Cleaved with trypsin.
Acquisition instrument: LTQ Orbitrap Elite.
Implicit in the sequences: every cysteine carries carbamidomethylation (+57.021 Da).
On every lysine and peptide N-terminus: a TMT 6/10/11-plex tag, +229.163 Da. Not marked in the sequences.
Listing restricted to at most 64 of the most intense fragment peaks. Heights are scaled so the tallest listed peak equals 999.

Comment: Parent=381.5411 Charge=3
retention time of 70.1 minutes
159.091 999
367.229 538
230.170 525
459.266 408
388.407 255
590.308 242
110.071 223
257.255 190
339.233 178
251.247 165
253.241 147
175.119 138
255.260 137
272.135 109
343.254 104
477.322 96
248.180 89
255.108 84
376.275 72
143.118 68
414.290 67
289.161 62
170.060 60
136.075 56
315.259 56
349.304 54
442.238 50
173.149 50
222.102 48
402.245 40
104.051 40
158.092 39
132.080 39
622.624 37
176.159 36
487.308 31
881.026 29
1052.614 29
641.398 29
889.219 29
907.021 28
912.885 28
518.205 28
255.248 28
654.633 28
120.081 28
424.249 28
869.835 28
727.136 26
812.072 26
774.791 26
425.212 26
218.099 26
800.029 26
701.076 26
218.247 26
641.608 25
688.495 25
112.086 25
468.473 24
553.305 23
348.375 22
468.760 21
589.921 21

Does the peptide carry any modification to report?
Nope.

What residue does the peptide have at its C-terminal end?
R = arginine.

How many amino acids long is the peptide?
The peptide has 7 residues.

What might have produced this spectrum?
HWMGLNR
Probability: 0.99
Alternative assignments: none

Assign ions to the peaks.
104.051	imm(M)
110.071	imm(H)
112.086	imm(R-NH3)
158.092	y1-NH3
159.091	imm(W)
175.119	y1
230.170	intact tag
272.135	y2-NH3
289.161	y2
339.233	a1
367.229	b1
402.245	y3
442.238	y4-NH3
459.266	y4
553.305	b2
590.308	y5